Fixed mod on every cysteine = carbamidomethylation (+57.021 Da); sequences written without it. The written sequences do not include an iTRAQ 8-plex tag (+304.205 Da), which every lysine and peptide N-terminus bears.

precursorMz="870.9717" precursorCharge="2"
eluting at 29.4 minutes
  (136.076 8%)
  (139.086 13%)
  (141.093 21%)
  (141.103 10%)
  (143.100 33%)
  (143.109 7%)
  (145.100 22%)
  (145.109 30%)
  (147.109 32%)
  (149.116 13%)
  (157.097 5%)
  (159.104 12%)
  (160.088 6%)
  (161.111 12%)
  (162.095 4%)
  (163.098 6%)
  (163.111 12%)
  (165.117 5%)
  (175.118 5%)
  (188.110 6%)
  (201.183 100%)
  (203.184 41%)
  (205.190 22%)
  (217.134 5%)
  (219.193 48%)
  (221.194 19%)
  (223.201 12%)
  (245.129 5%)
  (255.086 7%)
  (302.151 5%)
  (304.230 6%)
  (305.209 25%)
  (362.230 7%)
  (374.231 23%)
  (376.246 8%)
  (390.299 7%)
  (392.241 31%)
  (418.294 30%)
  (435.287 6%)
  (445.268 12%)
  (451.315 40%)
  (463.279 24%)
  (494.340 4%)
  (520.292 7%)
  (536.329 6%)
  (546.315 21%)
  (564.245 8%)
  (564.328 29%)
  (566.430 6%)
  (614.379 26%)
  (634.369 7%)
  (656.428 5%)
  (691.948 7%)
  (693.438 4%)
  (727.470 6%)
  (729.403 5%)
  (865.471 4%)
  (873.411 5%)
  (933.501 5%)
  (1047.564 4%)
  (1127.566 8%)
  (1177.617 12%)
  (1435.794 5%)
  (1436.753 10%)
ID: SATPFGFDYK
Assignment confidence: 99%
Alternatives: none
Modified residues: only the fixed ones; Monoisotopic mass: 1739.9344 Da; Cleavages seen: 8 of 9; Source protein: Porin type major outer membrane protein (MAE_06090, B0JPC0); Location: 245-254; Order taken from the database: P4-F5
Peak assignments:
- 136.08: immonium Y
- 302.15: int. PFG
- 305.21: cleaved tag
- 392.24: b1+
- 435.29: a2+
- 445.27: b2-H2O+
- 451.32: y1+
- 463.28: b2+
- 536.33: a3+
- 546.32: b3-H2O+
- 564.25: int. PFGFD
- 564.33: b3+
- 614.38: y2+
- 729.40: y3+
- 865.47: b6+
- 933.50: y5+
- 1127.57: b8+
- 1177.62: y7+

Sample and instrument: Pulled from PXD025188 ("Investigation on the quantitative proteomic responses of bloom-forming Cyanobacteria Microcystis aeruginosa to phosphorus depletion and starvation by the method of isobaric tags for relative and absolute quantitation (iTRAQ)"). The sample was prepared from Microcystis aeruginosa. Recorded for this sample: strain: FACHB-905; material: cells; medium: BG-11 with varied phosphorus; time: 7 days; mixed conditions: phosphorus 5.4 mg/L (2 replicates), 0.054 mg/L (3 replicates), 0 mg/L (3 replicates); fraction: SCX fraction 6. Cleavage enzyme: trypsin. The instrument was Q Exactive HF, and the fragmentation method was HCD.